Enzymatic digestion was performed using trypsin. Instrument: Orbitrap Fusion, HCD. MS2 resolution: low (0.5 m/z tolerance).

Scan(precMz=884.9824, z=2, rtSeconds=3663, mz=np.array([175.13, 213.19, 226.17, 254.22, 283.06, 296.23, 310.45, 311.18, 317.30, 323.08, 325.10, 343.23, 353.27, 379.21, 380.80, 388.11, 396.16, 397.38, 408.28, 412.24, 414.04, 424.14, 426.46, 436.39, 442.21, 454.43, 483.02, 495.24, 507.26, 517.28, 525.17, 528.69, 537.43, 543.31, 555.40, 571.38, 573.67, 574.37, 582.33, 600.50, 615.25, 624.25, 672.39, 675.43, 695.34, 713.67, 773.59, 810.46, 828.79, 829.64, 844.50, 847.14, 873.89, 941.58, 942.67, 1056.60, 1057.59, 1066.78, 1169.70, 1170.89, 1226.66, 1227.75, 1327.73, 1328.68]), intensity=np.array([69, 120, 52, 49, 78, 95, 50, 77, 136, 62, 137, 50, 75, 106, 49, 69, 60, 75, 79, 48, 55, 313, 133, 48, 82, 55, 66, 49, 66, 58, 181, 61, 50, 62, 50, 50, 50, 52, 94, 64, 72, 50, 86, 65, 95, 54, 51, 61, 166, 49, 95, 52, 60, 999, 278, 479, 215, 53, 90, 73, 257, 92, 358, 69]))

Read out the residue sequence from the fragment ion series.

The precursor's neutral mass is 1767.950 Da, given m/z 884.9824 and charge 2+.

From a start of water plus a proton (19.018), the y ions read from the C-terminal end:
y1 175.13: +156.11 = R
y3 317.30: +142.17 = possibly A + A
y? 615.25: +297.95 = an open gap
y? 672.39: +57.14 = G
y? 773.59: +101.20 = T
y? 844.50: +70.91 = A
y? 941.58: +97.08 = P
y? 1056.60: +115.02 = D
y? 1169.70: +113.10 = L/I
y? 1226.66: +56.96 = G
y? 1327.73: +101.07 = T
From the end of the y ladder to the whole peptide (MH+): 441.23 = an open gap

b ions: N-terminus first, starting mass one proton (1.007):
b? 343.23: +342.22 = perhaps R + W (order unknown)
b? 442.21: +98.98 = V
b? 543.31: +101.10 = T
b? 600.50: +57.19 = G

From these steps alone: [342.22 Da]VTGLDPATG[297.95 Da][142.17 Da]R. Leu and Ile weigh the same, so both are written L.

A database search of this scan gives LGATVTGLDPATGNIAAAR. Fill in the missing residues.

Gap 342.22 -> LGAT (342.190)
Gap 297.95 -> NIA (298.164)
Gap 142.17 -> AA (142.074)
Total: 1767.948 Da calculated, 1767.950 Da from the precursor.

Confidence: very strong
Annotated peaks: y1 (175.13), y3 (317.30), b4-18 (325.10), b4 (343.23), b5 (442.21), b6 (543.31), b7-18 (582.33), b7 (600.50), y6 (615.25), y7 (672.39), b8-18 (695.34), y8 (773.59), b9-18 (810.46), y18^2+ (828.79), y9 (844.50), y10 (941.58), y10 iso1 (942.67), y11 (1056.60), y11 iso1 (1057.59), y12 (1169.70), y12 iso1 (1170.89), y13 (1226.66), y13 iso1 (1227.75), y14 (1327.73), y14 iso1 (1328.68)